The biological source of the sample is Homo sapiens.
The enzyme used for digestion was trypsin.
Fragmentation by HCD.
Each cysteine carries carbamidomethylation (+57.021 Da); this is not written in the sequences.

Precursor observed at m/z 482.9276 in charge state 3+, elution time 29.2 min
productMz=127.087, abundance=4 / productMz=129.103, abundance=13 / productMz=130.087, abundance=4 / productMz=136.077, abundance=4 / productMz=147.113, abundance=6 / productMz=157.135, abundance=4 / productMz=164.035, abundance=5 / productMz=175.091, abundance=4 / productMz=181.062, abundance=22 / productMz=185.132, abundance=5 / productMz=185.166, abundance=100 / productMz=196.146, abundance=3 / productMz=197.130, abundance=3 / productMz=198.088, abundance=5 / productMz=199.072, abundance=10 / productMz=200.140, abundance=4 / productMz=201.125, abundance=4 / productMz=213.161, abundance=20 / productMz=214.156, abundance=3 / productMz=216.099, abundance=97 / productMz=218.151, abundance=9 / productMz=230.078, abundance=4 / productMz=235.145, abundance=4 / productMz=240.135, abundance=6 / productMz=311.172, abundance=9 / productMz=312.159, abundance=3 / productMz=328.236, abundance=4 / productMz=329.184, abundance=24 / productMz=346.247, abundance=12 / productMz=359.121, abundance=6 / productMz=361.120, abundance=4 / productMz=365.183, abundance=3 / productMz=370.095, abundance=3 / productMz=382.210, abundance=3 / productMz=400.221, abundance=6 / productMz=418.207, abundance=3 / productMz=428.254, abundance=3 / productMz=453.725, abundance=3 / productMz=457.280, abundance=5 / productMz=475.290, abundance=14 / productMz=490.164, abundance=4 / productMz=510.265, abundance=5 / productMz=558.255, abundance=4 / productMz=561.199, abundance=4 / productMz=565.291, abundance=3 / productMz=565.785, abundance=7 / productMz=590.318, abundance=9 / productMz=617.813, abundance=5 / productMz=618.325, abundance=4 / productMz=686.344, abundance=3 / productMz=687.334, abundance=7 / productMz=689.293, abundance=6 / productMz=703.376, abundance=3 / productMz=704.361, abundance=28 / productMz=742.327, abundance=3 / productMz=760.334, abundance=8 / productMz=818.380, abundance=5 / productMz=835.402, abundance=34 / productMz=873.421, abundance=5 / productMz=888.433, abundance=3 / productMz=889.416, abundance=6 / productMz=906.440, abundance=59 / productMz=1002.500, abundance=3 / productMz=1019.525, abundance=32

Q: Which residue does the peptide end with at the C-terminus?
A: Residue: lysine (K).

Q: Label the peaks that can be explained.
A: 147.113 [y1+ +K] | 218.151 [y2+ +A] | 346.247 [y3+ +K] | 475.290 [y4+ +E] | 590.318 [y5+ +D] | 704.361 [y6+ +N] | 835.402 [y7+ +M] | 418.207 [y7++] | 906.440 [y8+ +A] | 453.725 [y8++] | 1019.525 [y9+ +I] | 510.265 [y9++] | 617.813 [y11++ +SQ] | 213.161 [b2+ +VI] | 428.254 [b4+ +SQ] | 129.103 [y1-H2O+] | 130.087 [y1-NH3+] | 200.140 [y2-H2O+] | 201.125 [y2-NH3+] | 328.236 [y3-H2O+] | 457.280 [y4-H2O+] | 686.344 [y6-H2O+] | 687.334 [y6-NH3+] | 818.380 [y7-NH3+] | 888.433 [y8-H2O+] | 889.416 [y8-NH3+] | 1002.500 [y9-NH3+] | 565.291 [y10-H2O++] | 565.785 [y10-NH3++] | 185.166 [a2+] | 198.088 [int(SQ-H2O)] | 216.099 [int(SQ)] | 230.078 [int(ND)] | 311.172 [int(ISQ-H2O)] | 329.184 [int(ISQ)] | 359.121 [int(NDE)] | 361.120 [int(MND)] | 400.221 [int(SQIA)] | 490.164 [int(MNDE)]

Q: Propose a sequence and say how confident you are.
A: {"VISQIAMNDEKAK": "99%"}

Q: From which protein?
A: Sodium-dependent phosphate transport protein 2B (SLC34A2, O95436), residues 282 to 294.

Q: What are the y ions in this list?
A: y1, y2, y3, y4, y5, y6, y7, y8, y9 and y11.